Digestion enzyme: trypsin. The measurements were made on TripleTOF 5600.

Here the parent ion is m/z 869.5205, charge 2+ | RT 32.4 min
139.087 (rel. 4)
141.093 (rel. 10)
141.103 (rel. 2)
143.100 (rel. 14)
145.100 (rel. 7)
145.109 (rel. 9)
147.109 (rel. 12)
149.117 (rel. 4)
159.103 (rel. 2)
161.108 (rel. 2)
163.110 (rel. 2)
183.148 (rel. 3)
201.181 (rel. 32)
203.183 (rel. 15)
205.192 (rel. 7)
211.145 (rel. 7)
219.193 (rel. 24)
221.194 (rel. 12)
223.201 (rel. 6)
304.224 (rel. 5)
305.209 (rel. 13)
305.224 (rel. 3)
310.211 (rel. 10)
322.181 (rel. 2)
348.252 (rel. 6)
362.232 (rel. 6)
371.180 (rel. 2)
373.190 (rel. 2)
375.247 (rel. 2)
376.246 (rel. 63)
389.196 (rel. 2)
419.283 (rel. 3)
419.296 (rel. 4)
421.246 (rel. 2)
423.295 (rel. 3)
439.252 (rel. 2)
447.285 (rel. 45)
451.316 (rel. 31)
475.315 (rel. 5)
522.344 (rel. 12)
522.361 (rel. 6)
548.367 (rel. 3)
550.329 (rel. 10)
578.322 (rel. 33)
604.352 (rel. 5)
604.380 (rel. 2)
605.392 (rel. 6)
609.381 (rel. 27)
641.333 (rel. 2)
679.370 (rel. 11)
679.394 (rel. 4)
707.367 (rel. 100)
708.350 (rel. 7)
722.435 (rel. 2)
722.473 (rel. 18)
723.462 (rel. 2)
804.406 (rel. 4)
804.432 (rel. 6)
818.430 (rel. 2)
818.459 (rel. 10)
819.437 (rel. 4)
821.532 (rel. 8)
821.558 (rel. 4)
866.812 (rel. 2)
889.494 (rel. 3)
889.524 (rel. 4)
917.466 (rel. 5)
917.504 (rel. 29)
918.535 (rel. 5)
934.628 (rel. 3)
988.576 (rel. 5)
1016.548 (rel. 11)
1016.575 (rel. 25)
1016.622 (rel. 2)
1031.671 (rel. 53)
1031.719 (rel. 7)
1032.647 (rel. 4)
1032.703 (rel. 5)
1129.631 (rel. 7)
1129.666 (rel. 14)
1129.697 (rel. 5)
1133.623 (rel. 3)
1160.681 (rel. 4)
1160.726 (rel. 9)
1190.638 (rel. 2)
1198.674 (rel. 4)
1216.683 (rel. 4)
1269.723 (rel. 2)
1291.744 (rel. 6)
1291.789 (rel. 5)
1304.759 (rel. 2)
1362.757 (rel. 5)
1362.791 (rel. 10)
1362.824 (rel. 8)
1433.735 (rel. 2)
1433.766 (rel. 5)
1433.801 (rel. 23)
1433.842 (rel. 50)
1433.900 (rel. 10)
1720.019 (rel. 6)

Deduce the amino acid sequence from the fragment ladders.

At charge 2+, a precursor m/z of 869.5205 gives a neutral mass of 1737.026 Da.

y fragments, read from the C-terminus, starting with one water and one proton (19.018):
y1 451.316: +432.298 = K(+304.21)
y2 522.361: +71.045 = A
y3 609.381: +87.020 = S
y4 722.473: +113.092 = L/I
y5 821.532: +99.059 = V
y6 934.628: +113.096 = L/I
y7 1031.671: +97.043 = P
y8 1160.726: +129.055 = E
y10 1362.791: +202.065 = a gap consistent with A + M, or D + S
How far from the last y ion to MH+? 375.24 = A with the terminal +304.21

b series, N-terminal end first, starting from the mass of a proton (1.007):
b1 376.246: +375.239 = A with the terminal +304.21
b2 447.285: +71.039 = A
b3 578.322: +131.037 = M
b4 707.367: +129.045 = E
b5 804.432: +97.065 = P
b6 917.504: +113.072 = L/I
b7 1016.575: +99.071 = V
b8 1129.666: +113.091 = L/I
b9 1216.683: +87.017 = S
Remaining mass between the last b ion and MH+ - H2O: 503.34 = a gap consistent with A + K(+304.21)

The assignment is [iTRAQ8plex]-AAMEPIVISAK[iTRAQ8plex], and calculation gives its mass as 1737.032 Da. The ladders do not distinguish L from I.

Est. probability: 99%
What each peak is: 183.148 (int(PI-28)); 211.145 (int(PI)); 305.209 (cleaved tag); 310.211 (int(PIV)); 348.252 (a1); 376.246 (b1); 419.296 (a2); 423.295 (int(PIVI)); 439.252 (int(EPIV)); 447.285 (b2); 451.316 (y1); 522.361 (y2); 550.329 (a3); 578.322 (b3); 609.381 (y3); 679.370 (a4); 707.367 (b4); 722.473 (y4); 804.432 (b5); 821.532 (y5); 917.504 (b6); 934.628 (y6); 988.576 (a7); 1016.575 (b7); 1031.671 (y7); 1129.666 (b8); 1160.726 (y8); 1198.674 (b9-18); 1216.683 (b9); 1269.723 (b10-18); 1291.744 (y9); 1362.791 (y10)